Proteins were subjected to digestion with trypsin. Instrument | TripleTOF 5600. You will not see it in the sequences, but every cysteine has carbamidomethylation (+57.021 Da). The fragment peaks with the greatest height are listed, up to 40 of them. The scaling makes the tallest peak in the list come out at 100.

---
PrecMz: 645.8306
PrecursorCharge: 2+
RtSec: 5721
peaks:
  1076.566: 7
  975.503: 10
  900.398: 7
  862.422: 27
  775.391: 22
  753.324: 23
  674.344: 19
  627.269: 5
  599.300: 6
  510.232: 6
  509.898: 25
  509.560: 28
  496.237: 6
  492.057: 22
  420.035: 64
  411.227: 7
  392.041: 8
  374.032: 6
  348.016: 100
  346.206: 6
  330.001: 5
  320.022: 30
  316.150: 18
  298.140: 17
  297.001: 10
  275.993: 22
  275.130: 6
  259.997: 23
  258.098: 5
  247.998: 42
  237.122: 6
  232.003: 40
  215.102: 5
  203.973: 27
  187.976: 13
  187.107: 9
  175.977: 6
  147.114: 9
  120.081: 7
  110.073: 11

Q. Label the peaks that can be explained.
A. {"y(1)": 147.114, "a(2)": 187.107, "b(2)": 215.102, "b(3)-H2O": 298.140, "b(3)": 316.150, "y(3)": 346.206, "b(4)-H2O": 411.227, "b(6)-H2O": 599.300, "b(7)": 674.344, "y(8)": 775.391, "y(9)": 862.422, "y(10)": 975.503, "y(11)": 1076.566}

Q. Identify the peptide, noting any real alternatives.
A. DVTLSTGAQ(+0.98)AAQK, 90% or DVTLSTGAQAAQ(+0.98)K, 5%
The fragments leave the site open.

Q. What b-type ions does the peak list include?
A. b2, b3 and b7.

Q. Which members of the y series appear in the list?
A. y1, y3, y8, y9, y10 and y11.

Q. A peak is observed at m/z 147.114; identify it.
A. What appears at m/z 147.114 is y(1), namely the last residue (K), charge 1+.

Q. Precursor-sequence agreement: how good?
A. We calculate m/z 645.8304, so the error is +0.3 ppm.